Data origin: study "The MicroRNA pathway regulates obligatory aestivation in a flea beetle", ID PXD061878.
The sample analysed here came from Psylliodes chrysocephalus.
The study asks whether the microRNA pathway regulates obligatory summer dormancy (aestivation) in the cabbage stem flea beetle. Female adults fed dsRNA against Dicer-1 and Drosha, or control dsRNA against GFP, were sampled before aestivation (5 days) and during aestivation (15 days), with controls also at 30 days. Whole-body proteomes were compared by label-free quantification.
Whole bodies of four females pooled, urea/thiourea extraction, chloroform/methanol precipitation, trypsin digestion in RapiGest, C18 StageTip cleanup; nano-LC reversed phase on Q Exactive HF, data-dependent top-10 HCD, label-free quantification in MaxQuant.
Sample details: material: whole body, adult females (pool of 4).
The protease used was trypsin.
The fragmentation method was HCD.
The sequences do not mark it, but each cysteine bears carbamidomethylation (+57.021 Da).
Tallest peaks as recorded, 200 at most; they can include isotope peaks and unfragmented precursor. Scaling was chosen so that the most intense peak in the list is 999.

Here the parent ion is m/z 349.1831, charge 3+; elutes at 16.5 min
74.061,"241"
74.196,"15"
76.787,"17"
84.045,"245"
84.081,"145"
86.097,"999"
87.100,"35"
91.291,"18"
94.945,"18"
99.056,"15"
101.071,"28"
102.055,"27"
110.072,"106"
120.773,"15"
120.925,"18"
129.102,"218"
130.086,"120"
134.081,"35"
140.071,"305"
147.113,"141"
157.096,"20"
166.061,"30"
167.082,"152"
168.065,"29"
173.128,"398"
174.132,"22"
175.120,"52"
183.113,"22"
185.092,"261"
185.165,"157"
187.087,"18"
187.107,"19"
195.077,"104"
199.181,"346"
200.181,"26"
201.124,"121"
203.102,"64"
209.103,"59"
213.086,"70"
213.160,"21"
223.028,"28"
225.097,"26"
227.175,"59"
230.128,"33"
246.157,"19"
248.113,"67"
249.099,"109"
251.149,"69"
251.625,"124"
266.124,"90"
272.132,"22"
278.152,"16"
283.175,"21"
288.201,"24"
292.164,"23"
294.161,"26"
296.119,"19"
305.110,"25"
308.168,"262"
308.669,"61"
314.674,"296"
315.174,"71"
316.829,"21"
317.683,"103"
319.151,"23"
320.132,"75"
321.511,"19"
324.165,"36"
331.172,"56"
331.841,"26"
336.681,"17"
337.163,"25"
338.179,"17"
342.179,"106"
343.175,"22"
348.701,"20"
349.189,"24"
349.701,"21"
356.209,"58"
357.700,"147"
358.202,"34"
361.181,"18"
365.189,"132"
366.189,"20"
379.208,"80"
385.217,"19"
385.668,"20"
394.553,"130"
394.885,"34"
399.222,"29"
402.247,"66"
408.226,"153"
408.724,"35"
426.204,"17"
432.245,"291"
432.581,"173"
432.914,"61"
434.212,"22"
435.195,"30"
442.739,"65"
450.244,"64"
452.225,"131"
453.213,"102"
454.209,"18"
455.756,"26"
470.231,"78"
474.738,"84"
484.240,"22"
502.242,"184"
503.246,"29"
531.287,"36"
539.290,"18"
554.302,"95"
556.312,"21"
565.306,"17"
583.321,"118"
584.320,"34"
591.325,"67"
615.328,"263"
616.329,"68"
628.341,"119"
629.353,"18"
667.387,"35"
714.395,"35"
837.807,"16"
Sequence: ETTVLHSMK (prob. 99%)
PTMs: none
Molecular formula: C44H76N12O15S
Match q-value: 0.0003
Order not shown by the fragments: E1-T2
Labelled peaks:
74.061 y(1)++
84.045 E-H2O immonium
84.081 K-NH3 immonium
86.097 L/I immonium
87.100 L/I immonium iso1
102.055 a(1)
110.072 H immonium
129.102 y(1)-H2O
130.086 y(1)-NH3
147.113 y(1)
203.102 a(2)
213.086 b(2)-H2O
251.625 y(4)++
278.152 y(2)
308.168 y(5)++
308.669 y(5)++ iso1
343.175 precursor-H2O+++
357.700 y(6)++
358.202 y(6)++ iso1
365.189 y(3)
366.189 y(3) iso1
399.222 y(7)-H2O++
408.226 y(7)++
408.724 y(7)++ iso1
450.244 y(8)-NH3++
484.240 y(4)-H2O
502.242 y(4)
503.246 y(4) iso1
615.328 y(5)
616.329 y(5) iso1
714.395 y(6)